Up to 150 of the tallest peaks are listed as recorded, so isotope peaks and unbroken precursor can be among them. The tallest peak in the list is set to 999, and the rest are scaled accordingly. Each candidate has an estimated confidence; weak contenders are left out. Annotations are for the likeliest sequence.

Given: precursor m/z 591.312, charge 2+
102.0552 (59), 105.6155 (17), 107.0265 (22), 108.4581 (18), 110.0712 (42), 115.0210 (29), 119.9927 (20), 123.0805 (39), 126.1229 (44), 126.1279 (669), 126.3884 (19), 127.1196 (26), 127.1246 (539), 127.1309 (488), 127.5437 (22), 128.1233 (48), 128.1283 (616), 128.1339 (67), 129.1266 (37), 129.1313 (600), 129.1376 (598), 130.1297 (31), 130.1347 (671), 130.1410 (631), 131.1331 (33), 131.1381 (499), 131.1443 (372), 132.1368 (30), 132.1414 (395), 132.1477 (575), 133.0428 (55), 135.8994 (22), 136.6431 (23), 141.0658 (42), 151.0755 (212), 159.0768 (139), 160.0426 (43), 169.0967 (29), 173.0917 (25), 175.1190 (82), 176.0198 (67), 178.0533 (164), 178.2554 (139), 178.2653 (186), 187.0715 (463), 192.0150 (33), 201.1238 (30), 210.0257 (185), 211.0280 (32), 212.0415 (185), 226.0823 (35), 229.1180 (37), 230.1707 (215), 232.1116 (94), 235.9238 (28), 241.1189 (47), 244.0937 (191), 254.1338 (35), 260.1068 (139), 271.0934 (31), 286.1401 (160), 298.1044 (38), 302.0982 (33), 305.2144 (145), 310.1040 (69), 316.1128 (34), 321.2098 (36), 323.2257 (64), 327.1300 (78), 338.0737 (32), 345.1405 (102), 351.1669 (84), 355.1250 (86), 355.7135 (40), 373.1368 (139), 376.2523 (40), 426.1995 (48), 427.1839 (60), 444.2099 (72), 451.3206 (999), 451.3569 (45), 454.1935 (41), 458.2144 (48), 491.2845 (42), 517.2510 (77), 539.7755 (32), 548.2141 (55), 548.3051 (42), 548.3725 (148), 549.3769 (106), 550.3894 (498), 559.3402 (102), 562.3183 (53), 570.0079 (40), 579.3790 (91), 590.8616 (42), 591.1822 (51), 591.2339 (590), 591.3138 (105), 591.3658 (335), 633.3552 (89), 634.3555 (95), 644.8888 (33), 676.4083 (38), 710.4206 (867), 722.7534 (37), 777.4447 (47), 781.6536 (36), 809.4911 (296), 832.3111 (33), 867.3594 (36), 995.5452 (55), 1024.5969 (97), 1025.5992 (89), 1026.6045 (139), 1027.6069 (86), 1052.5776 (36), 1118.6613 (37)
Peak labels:
| m/z | ion |
|---|---|
| 451.3206 | y_1 +K[TMTpro] |
| 550.3894 | y_2 +V |
| 710.4206 | y_3 +C[Carbamidomethyl] |
| 809.4911 | y_4 +V |
| 995.5452 | y_6 +GE |
| 187.0715 | b_2 +GE |
| 244.0937 | b_3 +G |
| 373.1368 | b_4 +E |
| 226.0823 | b_3-18 |
| 355.1250 | b_4-18 |
| 454.1935 | b_5-18 |
| 159.0768 | a_2 |
| 345.1405 | a_4 |
| 591.3138 | parent(2+) |
| 201.1238 | int EV-28 |
| 229.1180 | int EV |
| 232.1116 | int VC[Carbamidomethyl]-28 |
| 260.1068 | int VC[Carbamidomethyl] |
| 286.1401 | int GEV |
| 298.1044 | int EGE-18 |
| 316.1128 | int EGE |
| 102.0552 | imm E |
| 133.0428 | imm C(cam) |
| 305.2144 | intact tag |
| 126.1229 | reporter ion |
| 126.1279 | reporter ion |
| 127.1196 | reporter ion |
| 127.1246 | reporter ion |
| 127.1309 | reporter ion |
| 128.1233 | reporter ion |
| 128.1283 | reporter ion |
| 128.1339 | reporter ion |
| 129.1266 | reporter ion |
| 129.1313 | reporter ion |
| 129.1376 | reporter ion |
| 130.1297 | reporter ion |
| 130.1347 | reporter ion |
| 130.1410 | reporter ion |
| 131.1331 | reporter ion |
| 131.1381 | reporter ion |
| 131.1443 | reporter ion |
| 132.1368 | reporter ion |
| 132.1414 | reporter ion |
| 132.1477 | reporter ion |
Candidate sequences:
1) GEGEVC[Carbamidomethyl]VK[TMTpro] (almost certain)
PTMs: carbamidomethylation on C6 and a TMTpro tag on K8
Molecular formula: C43[13C]7H85N11[15N]2O17S
Calculated mass: 1180.6083 Da
Backbone bonds with an ion: 6 of 7
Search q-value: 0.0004
Taxon: Mus musculus
Residues the ladder does not order: G1-E2

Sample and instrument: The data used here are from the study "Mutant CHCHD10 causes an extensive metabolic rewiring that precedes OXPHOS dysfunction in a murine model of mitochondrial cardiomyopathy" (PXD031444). Sample: Mus musculus. Recorded for this sample: material: heart. Proteins were digested with trypsin. Instrument used: Orbitrap Fusion Lumos. Fragmentation used: HCD.